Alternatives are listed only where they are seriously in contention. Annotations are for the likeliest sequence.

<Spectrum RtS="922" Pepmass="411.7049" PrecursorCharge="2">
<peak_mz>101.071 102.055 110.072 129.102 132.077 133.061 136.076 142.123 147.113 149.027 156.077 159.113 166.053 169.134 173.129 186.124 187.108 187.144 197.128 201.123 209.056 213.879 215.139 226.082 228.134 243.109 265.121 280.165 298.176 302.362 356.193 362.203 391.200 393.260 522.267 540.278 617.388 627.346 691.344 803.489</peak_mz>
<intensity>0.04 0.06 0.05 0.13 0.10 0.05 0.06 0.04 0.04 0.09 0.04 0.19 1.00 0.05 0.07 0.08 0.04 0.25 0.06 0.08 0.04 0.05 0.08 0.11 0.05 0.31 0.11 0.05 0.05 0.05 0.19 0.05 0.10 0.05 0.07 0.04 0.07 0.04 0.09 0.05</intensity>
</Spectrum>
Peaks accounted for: {"imm(Q)": 101.071, "y1-CH4SO": 102.055, "y1": 166.053, "int(LT-CO)": 187.144, "int(LT-H2O)": 197.128, "y2-CH4SO": 201.123, "int(LT)": 215.139, "b2-NH3": 226.082, "b2": 243.109, "y2": 265.121, "b3": 356.193, "b5-H2O": 540.278, "y6-NH3": 691.344}
Proposed peptide: NQLTTVM[Oxidation]
Estimated probability: 98%
Mods: oxidation on M7
Formula: C33H59N9O13S
Explained intensity: 58%
Bond coverage: 4 of 6
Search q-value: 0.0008
Precursor neutral mass: 821.395 Da
Specificity: one end was not made by the enzyme
Residues the ladder does not order: N1-Q2

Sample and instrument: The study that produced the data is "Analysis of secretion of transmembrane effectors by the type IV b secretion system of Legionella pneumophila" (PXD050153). Origin (species): Legionella pneumophila. Enzyme used for proteolysis: trypsin. Recorded with HCD fragmentation (instrument: Q Exactive).